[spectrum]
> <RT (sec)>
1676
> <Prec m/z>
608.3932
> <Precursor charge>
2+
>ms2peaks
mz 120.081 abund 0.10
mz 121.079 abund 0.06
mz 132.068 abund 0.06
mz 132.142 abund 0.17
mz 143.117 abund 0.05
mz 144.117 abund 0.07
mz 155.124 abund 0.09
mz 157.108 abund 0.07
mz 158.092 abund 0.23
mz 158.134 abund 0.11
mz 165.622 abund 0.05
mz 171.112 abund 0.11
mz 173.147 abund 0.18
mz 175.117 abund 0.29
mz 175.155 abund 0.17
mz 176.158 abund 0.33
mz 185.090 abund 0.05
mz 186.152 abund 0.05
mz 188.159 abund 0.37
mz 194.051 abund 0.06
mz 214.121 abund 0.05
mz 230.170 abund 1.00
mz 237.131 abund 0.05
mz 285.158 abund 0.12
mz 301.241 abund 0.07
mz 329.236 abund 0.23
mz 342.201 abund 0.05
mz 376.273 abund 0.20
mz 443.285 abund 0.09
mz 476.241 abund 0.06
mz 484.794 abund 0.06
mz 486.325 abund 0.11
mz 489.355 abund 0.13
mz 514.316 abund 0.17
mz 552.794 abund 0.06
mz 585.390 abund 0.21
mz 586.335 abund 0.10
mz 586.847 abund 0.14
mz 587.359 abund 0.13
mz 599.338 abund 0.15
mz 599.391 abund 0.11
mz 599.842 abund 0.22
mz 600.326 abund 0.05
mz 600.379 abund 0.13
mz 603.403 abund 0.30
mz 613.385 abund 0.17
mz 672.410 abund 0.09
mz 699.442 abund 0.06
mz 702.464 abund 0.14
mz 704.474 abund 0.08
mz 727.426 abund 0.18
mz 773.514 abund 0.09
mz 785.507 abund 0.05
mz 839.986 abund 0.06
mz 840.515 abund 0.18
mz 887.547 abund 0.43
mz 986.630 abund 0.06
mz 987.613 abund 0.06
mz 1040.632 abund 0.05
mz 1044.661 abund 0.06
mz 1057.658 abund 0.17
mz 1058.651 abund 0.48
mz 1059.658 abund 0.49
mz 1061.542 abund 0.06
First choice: (tmt)-VNAVNIK(tmt) [95%]
Modifications: a TMT 6/10/11-plex tag on the N-terminus and a TMT 6/10/11-plex tag on K7 | Mass error: -2.8 ppm | Cleavages seen: 6 of 6 | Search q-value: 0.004 | Protein match: MI domain-containing protein (HaLaN_05162, A0A699YKB9) | Location: 13-19 | Neutral mass: 1214.772 Da | Residues the ladder does not order: none
Ions assigned:
cleaved tag 230.170
y6 887.547
y3 603.403
b1 329.236
y3-H2O 585.390
y1 376.273
b6 840.515
b5 727.426
b3 514.316
b4 613.385
y4 702.464
y2 489.355
precursor-H2O++ 599.391
a3 486.325
y5 773.514
b2 443.285
a1 301.241

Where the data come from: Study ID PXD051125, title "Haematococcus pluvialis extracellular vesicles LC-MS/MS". Sample conditions: organism: Haematococcus pluvialis; material: extracellular vesicles from culture medium; treatment: high light (350 µmol/m2/s) and sodium acetate (45 mM) stress; extract: exosome protein extraction kit, tryptic peptides; method: TMT labelling, HPLC fractionation, LC-MS/MS. The enzyme used for digestion was trypsin.